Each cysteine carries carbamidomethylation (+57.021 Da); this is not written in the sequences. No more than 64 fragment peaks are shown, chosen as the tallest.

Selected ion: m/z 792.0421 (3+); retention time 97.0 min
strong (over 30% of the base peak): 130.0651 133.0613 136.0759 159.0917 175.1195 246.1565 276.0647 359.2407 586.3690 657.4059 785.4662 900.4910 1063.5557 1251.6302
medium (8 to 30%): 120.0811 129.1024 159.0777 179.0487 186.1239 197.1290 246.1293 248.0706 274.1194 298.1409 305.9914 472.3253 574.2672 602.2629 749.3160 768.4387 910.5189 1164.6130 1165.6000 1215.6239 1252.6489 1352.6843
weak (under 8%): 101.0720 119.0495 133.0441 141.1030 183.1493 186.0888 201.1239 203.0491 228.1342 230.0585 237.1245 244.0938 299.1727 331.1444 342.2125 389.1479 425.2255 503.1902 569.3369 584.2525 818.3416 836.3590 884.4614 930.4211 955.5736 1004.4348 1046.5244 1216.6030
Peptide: N[Deamidated]CLGGVFSWTSTYDQANILAR
Probability: 99%
Next best: none
Modified residues: deamidation on N1 | Error: -0.6 ppm | Intensity explained: 74% | Bonds covered: 17 of 20 | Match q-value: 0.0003 | Protein: Peroxiredoxin (cotE, Q18BV5) | Protein positions: 669-689 | Protein's organism: Clostridioides difficile
Peaks accounted for:
| m/z | ion |
|---|---|
| 136.0759 | imm. Y |
| 900.4910 | y8 |
| 785.4662 | y7 |
| 276.0647 | b2 |
| 657.4059 | y6 |
| 159.0917 | imm. W |
| 1063.5557 | y9 |
| 586.3690 | y5 |
| 359.2407 | y3 |
| 175.1195 | y1 |
| 1251.6302 | y11 |
| 246.1565 | y2 |
| 602.2629 | b6 |
| 1164.6130 | y10 |
| 120.0811 | imm. F |
| 248.0706 | a2 |
| 1352.6843 | y12 |
| 768.4387 | y7-NH3 |
| 574.2672 | a6 |
| 472.3253 | y4 |
| 274.1194 | int(SW) |
| 836.3590 | b8 |
| 503.1902 | b5 |
| 389.1479 | b3 |
| 228.1342 | int(NI) |
| 186.0888 | int(AN) |
| 584.2525 | b6-H2O |
| 133.0441 | imm. C(cam) |
| 101.0720 | imm. Q |
| 1004.4348 | b9-H2O |
| 569.3369 | y5-NH3 |
| 244.0938 | int(DQ) |
| 299.1727 | int(ANI) |
| 1046.5244 | y9-NH3 |
| 342.2125 | y3-NH3 |
| 331.1444 | int(CLG) |

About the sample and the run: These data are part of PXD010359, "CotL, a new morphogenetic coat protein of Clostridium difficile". The specimen is from Clostridioides difficile 630. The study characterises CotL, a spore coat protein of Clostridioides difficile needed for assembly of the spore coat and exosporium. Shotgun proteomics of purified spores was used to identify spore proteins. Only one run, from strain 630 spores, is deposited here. The peptides result from digestion with trypsin. The instrument was Q Exactive HF, and the fragmentation method was HCD.